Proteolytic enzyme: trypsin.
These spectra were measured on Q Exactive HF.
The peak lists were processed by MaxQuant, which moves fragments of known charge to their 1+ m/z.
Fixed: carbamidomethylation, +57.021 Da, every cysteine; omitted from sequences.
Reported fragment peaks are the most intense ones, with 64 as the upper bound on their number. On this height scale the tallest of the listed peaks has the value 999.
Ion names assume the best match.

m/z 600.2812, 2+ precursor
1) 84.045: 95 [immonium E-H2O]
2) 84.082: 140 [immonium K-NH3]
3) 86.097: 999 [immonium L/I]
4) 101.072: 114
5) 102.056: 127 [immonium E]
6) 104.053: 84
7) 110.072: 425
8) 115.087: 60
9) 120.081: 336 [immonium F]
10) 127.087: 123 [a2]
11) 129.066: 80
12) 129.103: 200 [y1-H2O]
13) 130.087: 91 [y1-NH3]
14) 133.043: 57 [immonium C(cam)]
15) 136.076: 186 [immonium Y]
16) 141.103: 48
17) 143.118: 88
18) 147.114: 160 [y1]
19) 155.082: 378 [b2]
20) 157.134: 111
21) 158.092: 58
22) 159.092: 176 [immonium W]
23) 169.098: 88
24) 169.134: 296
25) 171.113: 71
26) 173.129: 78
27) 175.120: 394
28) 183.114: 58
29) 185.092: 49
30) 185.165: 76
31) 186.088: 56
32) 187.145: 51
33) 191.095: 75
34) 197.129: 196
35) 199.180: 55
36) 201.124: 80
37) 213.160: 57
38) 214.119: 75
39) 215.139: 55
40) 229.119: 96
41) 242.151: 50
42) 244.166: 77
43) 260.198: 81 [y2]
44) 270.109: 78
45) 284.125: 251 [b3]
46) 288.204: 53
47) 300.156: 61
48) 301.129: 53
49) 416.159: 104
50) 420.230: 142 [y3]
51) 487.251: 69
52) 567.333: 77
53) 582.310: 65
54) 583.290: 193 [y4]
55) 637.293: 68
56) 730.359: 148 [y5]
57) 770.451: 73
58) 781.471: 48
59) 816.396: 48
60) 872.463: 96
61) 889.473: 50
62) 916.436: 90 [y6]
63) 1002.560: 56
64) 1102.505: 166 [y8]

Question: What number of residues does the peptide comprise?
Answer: 9 residues long.

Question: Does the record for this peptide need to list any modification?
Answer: No.

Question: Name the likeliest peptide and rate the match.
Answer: PGEWFYCLK (99%)